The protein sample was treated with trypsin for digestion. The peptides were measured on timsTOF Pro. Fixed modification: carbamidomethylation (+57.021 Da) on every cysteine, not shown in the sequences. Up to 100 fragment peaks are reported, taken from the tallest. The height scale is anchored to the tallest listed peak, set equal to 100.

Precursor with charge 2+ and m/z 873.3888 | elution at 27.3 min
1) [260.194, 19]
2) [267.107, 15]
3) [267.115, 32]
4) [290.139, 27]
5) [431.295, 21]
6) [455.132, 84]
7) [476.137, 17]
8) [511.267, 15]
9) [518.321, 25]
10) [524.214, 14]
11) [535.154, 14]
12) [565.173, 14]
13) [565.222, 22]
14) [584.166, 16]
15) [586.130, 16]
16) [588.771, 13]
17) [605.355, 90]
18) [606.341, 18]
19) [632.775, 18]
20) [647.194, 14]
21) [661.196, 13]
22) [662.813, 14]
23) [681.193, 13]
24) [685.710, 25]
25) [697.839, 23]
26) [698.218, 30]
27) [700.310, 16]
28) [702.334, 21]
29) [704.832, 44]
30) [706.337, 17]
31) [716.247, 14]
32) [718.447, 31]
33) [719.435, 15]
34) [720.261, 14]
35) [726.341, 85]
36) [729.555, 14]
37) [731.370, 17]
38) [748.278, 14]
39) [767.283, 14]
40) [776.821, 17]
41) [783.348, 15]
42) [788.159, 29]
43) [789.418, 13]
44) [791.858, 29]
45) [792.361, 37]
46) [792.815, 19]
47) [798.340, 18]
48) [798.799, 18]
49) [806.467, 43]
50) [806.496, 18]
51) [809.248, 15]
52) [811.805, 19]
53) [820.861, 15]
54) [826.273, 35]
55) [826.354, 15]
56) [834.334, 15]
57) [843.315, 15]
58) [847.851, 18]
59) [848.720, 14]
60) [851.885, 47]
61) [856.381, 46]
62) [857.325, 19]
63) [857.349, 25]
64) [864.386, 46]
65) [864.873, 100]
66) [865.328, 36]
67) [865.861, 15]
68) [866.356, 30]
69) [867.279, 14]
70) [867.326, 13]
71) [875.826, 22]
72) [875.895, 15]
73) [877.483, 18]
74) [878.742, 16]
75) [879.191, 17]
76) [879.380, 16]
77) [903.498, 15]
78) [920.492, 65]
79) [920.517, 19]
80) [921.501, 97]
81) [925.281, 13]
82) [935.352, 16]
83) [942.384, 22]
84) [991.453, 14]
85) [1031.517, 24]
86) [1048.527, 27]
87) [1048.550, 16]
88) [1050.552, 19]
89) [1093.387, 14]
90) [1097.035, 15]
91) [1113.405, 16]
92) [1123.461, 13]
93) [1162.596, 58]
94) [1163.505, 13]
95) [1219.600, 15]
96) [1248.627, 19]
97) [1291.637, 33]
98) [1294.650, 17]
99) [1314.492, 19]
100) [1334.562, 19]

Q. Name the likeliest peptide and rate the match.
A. YMCENQDSISSK(carb)LK - 0.90

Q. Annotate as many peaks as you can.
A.
- 260.194: y2
- 267.115: a2
- 431.295: y3
- 455.132: b3
- 518.321: y4
- 605.355: y5
- 681.193: b5-NH3
- 698.218: b5
- 718.447: y6
- 726.341: y12++
- 783.348: y13-NH3++
- 791.858: y13++
- 792.361: y13++ isotope
- 809.248: b6-NH3
- 826.273: b6
- 864.386: prec-H2O++
- 864.873: prec-NH3++
- 920.492: y8
- 1031.517: y9-NH3
- 1048.550: y9
- 1162.596: y10
- 1291.637: y11

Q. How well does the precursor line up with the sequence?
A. We calculate m/z 873.3953, so the error is -7.4 ppm.

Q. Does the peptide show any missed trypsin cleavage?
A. No.